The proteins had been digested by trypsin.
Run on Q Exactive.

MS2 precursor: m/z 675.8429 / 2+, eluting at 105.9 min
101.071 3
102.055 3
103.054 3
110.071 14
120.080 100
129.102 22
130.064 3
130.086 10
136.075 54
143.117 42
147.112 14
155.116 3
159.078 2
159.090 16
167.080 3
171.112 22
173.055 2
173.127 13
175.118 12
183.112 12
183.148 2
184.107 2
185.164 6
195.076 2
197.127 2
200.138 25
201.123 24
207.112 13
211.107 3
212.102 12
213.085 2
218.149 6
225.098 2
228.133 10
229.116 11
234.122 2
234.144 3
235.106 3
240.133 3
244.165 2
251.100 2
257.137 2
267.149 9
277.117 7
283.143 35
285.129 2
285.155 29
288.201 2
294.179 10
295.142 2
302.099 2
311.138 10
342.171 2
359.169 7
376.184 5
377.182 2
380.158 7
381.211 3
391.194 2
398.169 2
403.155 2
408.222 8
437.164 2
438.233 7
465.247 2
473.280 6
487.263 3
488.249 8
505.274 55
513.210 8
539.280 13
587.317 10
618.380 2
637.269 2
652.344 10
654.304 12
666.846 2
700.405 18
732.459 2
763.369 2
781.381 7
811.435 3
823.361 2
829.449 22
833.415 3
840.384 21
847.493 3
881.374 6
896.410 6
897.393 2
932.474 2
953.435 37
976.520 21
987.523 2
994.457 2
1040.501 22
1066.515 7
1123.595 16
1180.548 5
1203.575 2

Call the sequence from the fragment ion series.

Precursor (2+) at m/z 675.8429: neutral mass 1349.671 Da.

We read the y series from the C-terminus, starting from water plus a proton (19.018):
y1 147.112: +128.094 = K
y2 294.179: +147.067 = F
y3 408.222: +114.043 = N
y4 505.274: +97.052 = P
y5 652.344: +147.070 = F
y6 781.381: +129.037 = E
y7 896.410: +115.029 = D
y8 953.435: +57.025 = G
y9 1066.515: +113.080 = L/I
y10 1180.548: +114.033 = N
Between the last y ion and the whole peptide (MH+): 170.13 = an unassigned stretch

b ions in order from the N-terminus, measured from a proton (1.007):
b2 171.112: +170.105 = a gap that could be A + V, or G + L/I
b3 285.155: +114.043 = N

Partial sequence: <170.105>NLGDEFPNFK. Mass does not tell L from I, so L stands for either.

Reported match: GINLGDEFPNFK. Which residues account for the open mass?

Gap 170.105 -> GI (170.106)
Total: 1349.662 Da calculated, 1349.671 Da from the precursor.

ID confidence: 90%
Peaks accounted for: 120.080 imm. F; 505.274 y4; 143.117 a2; 953.435 y8; 285.155 b3; 129.102 y1-H2O; 171.112 b2; 147.112 y1; 130.086 y1-NH3; 652.344 y5; 294.179 y2; 408.222 y3; 488.249 y4-NH3; 781.381 y6; 359.169 internal FPN; 438.233 b5-NH3; 1066.515 y9; 896.410 y7; 1180.548 y10; 102.055 imm. E; 381.211 b4-NH3; 487.263 y4-H2O; 391.194 y6²⁺; 302.099 internal GDE; 763.369 y6-H2O